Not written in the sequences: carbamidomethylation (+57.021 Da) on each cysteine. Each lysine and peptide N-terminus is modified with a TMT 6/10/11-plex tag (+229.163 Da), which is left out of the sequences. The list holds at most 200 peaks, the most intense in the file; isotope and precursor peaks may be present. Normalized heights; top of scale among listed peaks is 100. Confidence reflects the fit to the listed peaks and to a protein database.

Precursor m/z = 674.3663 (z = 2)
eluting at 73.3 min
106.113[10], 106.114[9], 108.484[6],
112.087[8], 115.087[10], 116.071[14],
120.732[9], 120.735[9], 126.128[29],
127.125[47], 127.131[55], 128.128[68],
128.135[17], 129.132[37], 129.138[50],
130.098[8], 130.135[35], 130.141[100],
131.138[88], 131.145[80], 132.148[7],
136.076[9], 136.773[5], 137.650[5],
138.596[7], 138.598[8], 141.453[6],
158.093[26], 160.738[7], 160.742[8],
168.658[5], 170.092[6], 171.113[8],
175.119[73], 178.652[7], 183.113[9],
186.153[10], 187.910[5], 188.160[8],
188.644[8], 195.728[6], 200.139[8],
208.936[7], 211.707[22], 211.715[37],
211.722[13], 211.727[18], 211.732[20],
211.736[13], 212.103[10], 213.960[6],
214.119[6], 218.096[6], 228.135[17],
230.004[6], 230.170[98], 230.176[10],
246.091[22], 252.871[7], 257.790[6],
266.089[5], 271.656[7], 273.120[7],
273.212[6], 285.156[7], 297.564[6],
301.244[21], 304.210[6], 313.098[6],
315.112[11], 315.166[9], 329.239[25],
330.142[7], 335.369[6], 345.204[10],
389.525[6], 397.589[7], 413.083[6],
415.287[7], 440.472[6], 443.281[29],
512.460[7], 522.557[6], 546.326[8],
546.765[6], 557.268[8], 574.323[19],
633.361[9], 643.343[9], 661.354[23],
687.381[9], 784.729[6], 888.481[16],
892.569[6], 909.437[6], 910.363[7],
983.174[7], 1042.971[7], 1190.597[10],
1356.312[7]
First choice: VNMSLNLGDR [firm, 99%]
Elemental formula: C53[13C]4H99N16[15N]O18S | Calculated mass: 1346.7179 Da | Precursor mass error: +0.1 ppm | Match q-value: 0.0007 | Neutral mass: 1346.718 Da | Order not shown by the fragments: L5-N6, L7-D9
Matched peaks: immonium R-NH3 = 112.09; reporter ion = 126.13; reporter ion = 127.13; reporter ion = 127.13; reporter ion = 128.13; reporter ion = 128.14; reporter ion = 129.13; reporter ion = 129.14; reporter ion = 130.14; reporter ion = 130.14; reporter ion = 131.14; reporter ion = 131.15; reporter ion M+1 = 132.15; y1-NH3 = 158.09; y1 = 175.12; tag ion = 230.17; y2-NH3 = 273.12; int(NLG) = 285.16; a1 = 301.24; int(SLN) = 315.17; b1 = 329.24; y3-NH3 = 330.14; a2 = 415.29; b2 = 443.28; a3 = 546.33; y5-NH3 = 557.27; b3 = 574.32; a4 = 633.36; b4-H2O = 643.34; b4 = 661.35; y6 = 687.38; b6 = 888.48

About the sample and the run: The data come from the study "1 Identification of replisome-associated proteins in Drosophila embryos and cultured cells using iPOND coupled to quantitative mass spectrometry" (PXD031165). The biological source of the sample is Drosophila melanogaster. The proteins underwent trypsin digestion. Acquired with HCD fragmentation.